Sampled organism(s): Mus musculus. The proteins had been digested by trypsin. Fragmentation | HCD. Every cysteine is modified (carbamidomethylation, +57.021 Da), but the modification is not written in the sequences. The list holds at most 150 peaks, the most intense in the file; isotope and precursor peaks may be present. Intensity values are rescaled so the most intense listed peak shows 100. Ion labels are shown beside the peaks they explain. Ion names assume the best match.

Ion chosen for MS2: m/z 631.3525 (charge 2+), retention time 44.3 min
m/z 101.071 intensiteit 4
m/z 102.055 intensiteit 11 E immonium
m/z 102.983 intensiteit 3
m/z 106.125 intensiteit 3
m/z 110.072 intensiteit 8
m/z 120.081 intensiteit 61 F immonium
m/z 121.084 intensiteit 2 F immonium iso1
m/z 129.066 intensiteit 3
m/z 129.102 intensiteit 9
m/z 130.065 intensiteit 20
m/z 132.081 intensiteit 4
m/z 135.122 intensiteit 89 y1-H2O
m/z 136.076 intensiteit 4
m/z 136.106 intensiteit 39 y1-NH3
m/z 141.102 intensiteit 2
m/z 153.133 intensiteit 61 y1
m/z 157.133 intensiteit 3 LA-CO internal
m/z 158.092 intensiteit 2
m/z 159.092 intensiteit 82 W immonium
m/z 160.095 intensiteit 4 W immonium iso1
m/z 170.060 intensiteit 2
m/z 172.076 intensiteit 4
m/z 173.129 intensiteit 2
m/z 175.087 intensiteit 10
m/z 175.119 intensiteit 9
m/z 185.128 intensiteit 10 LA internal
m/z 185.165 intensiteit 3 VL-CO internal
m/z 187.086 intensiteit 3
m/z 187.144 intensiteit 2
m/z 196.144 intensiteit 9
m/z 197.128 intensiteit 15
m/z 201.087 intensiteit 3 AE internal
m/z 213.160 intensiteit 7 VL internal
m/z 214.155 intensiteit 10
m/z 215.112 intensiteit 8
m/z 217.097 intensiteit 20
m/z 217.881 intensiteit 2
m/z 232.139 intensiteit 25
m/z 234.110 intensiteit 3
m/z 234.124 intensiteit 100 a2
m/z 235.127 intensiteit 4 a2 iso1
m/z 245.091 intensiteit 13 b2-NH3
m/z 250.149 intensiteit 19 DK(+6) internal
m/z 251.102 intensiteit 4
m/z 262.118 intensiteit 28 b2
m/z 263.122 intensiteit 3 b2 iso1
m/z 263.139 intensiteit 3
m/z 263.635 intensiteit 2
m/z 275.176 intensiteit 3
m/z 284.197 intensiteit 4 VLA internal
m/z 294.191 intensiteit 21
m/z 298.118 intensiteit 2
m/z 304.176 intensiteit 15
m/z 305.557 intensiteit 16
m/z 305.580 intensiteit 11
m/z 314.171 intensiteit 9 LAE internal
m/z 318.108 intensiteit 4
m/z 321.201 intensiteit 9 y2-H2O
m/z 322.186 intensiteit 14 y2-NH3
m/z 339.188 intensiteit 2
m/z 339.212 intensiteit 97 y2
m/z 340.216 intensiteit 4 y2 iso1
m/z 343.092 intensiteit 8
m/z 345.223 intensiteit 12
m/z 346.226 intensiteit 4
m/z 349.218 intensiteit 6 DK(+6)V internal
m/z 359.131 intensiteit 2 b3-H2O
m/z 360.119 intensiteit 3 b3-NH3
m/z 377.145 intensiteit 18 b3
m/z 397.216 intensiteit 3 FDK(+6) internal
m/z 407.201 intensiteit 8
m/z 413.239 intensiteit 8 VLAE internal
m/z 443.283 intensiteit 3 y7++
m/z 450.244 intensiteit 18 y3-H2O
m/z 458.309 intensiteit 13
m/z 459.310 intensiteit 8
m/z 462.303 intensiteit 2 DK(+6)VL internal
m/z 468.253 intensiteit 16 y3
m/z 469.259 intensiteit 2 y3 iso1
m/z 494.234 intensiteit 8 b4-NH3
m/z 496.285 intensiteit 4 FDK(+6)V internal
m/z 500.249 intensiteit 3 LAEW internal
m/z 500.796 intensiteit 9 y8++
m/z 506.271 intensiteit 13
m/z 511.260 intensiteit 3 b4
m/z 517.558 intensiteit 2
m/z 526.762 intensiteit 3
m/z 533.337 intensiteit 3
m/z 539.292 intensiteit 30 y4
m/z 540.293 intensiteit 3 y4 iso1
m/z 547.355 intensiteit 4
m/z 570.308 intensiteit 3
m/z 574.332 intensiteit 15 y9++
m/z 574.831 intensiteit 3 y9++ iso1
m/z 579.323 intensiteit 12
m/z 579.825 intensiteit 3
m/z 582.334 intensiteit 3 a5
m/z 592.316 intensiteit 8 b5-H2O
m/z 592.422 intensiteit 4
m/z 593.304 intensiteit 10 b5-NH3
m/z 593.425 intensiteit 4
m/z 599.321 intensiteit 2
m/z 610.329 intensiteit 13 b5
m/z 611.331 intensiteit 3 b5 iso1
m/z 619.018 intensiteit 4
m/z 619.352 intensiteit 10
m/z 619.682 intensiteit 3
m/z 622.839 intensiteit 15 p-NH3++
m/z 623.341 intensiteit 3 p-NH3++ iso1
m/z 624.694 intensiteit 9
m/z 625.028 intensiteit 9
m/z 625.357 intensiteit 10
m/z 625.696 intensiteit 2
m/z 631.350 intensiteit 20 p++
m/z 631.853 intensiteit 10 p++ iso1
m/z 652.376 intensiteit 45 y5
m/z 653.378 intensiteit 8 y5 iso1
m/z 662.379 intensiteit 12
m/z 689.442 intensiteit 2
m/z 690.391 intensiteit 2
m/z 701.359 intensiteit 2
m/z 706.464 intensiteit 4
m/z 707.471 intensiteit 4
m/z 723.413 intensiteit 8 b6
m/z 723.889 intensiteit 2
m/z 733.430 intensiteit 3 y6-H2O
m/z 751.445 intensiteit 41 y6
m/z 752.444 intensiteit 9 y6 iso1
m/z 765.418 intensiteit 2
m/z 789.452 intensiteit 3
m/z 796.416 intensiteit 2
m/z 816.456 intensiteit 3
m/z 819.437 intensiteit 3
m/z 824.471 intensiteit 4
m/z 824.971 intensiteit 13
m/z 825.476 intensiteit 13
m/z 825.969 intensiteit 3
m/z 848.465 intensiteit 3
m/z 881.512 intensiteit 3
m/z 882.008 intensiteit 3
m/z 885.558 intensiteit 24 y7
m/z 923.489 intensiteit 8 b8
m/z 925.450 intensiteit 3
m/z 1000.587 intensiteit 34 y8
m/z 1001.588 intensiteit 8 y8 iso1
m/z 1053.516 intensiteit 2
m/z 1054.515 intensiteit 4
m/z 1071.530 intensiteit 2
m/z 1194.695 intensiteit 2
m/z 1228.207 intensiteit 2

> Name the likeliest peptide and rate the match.
* NFDK(+6)VLAEWK(+6) 99%

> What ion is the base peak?
The ion a2 accounts for m/z 234.124: the first 2 residues (NF), charge 1+, minus CO.

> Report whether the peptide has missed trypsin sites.
Zero.

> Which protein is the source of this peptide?
Myosin-3 (Myh3, P13541), residues 1449 to 1458; number of other genes with the same peptide: 2.

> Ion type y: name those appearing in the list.
y1, y2, y3, y4, y5, y6, y7, y8 and y9.